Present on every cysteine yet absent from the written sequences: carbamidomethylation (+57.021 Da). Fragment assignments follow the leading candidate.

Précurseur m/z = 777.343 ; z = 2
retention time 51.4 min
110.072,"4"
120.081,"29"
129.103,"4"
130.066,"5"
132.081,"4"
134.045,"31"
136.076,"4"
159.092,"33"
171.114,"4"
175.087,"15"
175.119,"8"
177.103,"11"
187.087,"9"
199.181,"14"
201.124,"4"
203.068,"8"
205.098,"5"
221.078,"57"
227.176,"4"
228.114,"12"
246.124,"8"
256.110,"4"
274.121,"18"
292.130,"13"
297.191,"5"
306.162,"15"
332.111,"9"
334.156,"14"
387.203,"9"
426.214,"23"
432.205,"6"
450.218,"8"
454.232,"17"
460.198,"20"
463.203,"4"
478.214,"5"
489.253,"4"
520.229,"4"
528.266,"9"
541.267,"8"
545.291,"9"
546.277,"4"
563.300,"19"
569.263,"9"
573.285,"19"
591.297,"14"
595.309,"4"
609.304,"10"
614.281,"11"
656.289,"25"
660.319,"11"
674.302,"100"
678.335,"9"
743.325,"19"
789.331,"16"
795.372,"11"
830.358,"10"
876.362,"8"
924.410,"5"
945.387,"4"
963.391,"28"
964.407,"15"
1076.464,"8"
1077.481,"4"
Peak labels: 120.081 -> imm(F), 134.045 -> y1, 159.092 -> imm(W), 171.114 -> GL internal, 177.103 -> a2, 187.087 -> b2-H2O, 201.124 -> LS internal, 203.068 -> y2-H2O, 205.098 -> b2, 221.078 -> y2, 274.121 -> b3-H2O, 292.130 -> b3, 332.111 -> y3-H2O, 387.203 -> SWL internal, 450.218 -> a4, 454.232 -> PGGLE internal, 460.198 -> b4-H2O, 463.203 -> y4, 478.214 -> b4, 520.229 -> y5, 541.267 -> PGGLES internal, 563.300 -> a5, 573.285 -> b5-H2O, 591.297 -> b5, 656.289 -> y7-H2O, 660.319 -> b6-H2O, 674.302 -> y7, 678.335 -> b6, 789.331 -> y8, 876.362 -> y9, 945.387 -> y10-H2O, 963.391 -> y10, 1076.464 -> y11
Assignment: GFSWLSSDPGGLESD
Confidence: firm, 99%
Also possible: none
Modified residues: none
Molecular formula: C68H96N16O26
Calculated monoisotopic mass: 1552.6682 Da
Explained intensity: 67%
Bonds covered: 11 of 14
Protein: C-type lectin domain family 14 member A (CLEC14A, Q86T13)
Protein positions: 112-126
Protein's organism: Homo sapiens
Observed mass: 1552.671 Da
Order taken from the database: G1-F2, P9-G10, L12-E13

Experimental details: Taxonomy: Homo sapiens. Peptide fragmentation: HCD.